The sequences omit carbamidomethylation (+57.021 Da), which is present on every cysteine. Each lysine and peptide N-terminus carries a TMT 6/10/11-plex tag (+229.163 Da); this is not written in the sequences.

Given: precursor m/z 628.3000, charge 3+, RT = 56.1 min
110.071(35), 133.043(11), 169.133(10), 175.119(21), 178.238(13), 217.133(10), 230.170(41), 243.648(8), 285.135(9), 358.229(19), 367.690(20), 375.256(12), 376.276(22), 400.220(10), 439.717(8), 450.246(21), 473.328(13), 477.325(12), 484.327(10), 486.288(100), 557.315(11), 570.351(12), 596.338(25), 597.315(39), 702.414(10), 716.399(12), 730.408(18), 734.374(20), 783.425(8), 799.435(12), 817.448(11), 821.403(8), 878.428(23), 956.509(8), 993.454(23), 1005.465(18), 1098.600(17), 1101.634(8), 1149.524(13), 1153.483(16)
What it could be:
- QQPFCDGSHFFQR (0.99)
Precursor mass error: -0.1 ppm
Backbone bonds with an ion: 10 of 12
Observed mass: 1881.878 Da
Residues whose order the peaks leave open: P3-F4, F11-Q12
Assignments: 110.071 immonium H, 133.043 immonium C(cam), 175.119 y1+, 230.170 cleaved tag, 285.135 int(HF), 358.229 b1+, 367.690 y5++, 439.717 y7++, 450.246 y3+, 486.288 b2+, 597.315 y4+, 702.414 a4+, 730.408 b4+, 734.374 y5+, 821.403 y6+, 878.428 y7+, 993.454 y8+, 1005.465 b6+, 1149.524 b8+, 1153.483 y9+

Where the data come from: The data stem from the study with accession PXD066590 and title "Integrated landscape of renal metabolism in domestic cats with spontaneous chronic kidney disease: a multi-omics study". Material from Felis catus was analysed. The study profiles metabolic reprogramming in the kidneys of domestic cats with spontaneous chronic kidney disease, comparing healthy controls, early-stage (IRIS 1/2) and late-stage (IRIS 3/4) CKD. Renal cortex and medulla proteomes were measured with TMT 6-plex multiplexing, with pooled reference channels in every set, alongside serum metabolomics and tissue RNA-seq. Sample details: material: kidney medulla. Cleaved with trypsin. Data acquired on Orbitrap Fusion Lumos.